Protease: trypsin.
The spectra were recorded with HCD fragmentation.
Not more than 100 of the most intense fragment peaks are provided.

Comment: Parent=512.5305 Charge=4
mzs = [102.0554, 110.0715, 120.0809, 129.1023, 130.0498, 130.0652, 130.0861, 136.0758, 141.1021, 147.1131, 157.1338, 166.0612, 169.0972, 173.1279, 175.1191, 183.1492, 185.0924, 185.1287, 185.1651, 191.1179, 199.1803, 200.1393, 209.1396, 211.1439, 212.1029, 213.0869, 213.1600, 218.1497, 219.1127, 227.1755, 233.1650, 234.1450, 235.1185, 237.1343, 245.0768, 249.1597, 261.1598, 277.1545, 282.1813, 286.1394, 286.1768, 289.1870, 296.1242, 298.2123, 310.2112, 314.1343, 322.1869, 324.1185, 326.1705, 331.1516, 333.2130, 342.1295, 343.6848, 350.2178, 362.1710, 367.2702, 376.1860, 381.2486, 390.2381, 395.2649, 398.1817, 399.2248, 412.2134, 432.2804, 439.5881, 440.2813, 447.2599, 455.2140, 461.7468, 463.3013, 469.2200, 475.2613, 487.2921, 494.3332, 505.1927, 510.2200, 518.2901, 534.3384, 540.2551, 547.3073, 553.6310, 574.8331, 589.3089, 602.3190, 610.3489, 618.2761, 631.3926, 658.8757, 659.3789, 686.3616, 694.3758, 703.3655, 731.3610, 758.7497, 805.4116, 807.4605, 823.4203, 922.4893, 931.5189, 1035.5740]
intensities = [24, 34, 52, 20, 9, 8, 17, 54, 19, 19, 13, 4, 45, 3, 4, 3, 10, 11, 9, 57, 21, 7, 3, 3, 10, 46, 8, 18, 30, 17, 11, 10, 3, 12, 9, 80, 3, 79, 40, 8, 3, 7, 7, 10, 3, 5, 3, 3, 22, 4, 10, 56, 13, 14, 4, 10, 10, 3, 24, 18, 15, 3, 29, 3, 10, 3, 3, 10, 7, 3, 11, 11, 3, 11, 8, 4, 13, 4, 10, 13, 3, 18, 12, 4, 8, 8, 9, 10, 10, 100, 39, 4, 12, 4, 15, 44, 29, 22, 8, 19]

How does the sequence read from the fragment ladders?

The precursor ion (m/z 512.5305, charge 4+) has a neutral mass of 2046.093 Da.

Series: y; read from: C-terminus; start: water plus a proton (19.018):
y1 147.1131: +128.0953 = K
y2 218.1497: +71.0366 = A
y3 289.1870: +71.0373 = A
y4 475.2613: +186.0743 = W
y5 589.3089: +114.0476 = N
y6 686.3616: +97.0527 = P
y7 823.4203: +137.0587 = H
y8 922.4893: +99.0690 = V
y9 1035.5740: +113.0847 = L/I
MH+ exceeds the last y ion by 1011.53, corresponding to an unread stretch

From a start of one proton (1.007), the b ions read from the N-terminal end:
b2 277.1545: +276.1472 = a gap that may be L/I + Y (this step gives no order)
b3 390.2381: +113.0836 = L/I
b4 487.2921: +97.0540 = P
b5 602.3190: +115.0269 = D
b6 731.3610: +129.0420 = E

Across the two ladders, b 731.3610 to the complement of y 1035.5740: 281.17 = an unread stretch

Combined: <gap 276.1472>LPDE<gap 281.17>LVHPNWAAK. These steps give only the mass of each gap. Read L as L or I.

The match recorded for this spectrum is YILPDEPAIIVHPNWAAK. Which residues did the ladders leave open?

Gap 276.1472 -> YI (276.147)
Gap 281.17 -> PAI (281.174)
Peptide mass: 2046.094 Da (calculated).

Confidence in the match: high
Assignments:
686.3616: y6
249.1597: a2
277.1545: b2
342.1295: internal-PDE
136.0758: Y immonium
213.0869: internal-PD
169.0972: internal-PA
282.1813: internal-PAI
110.0715: H immonium
823.4203: y7
412.2134: y7++
390.2381: b3
102.0554: E immonium
326.1705: internal-LPD
922.4893: y8
199.1803: internal-IL-CO
129.1023: y1-H2O
1035.5740: y9
147.1131: y1
141.1021: internal-PA-CO
574.8331: y10++
395.2649: internal-PAII
218.1497: y2
130.0861: y1-NH3
227.1755: internal-IL
398.1817: internal-PNW
350.2178: internal-IVH
518.2901: y9++
343.6848: y6++
157.1338: internal-AI-CO
589.3089: y5
731.3610: b6
237.1343: internal-VH
494.3332: internal-PAIIV
469.2200: internal-PNWA
475.2613: y4
185.1287: internal-AI
455.2140: internal-LPDE
298.2123: internal-AII
540.2551: internal-PNWAA
212.1029: internal-PN
185.0924: internal-PD-CO
659.3789: y12++ iso1
439.5881: y12+++
658.8757: y12++
245.0768: internal-DE
185.1651: internal-IV-CO
631.3926: internal-PAIIVH
610.3489: y11++
213.1600: internal-IV
200.1393: y2-H2O
289.1870: y3
461.7468: y8++
703.3655: a6
602.3190: b5
510.2200: internal-PDEPA
235.1185: internal-HP
324.1185: internal-PDE-H2O
183.1492: internal-LP-CO
463.3013: internal-IIVH
211.1439: internal-LP
487.2921: b4
209.1396: internal-VH-CO
Further peaks fit a co-eluting peptide: AFLFDVVSK, charge 2, m/z 513.29; its peaks: b2 219.1127, y2 234.1450, y3 333.2130, y4 432.2804, y5 547.3073, y6 694.3758, y7 807.4605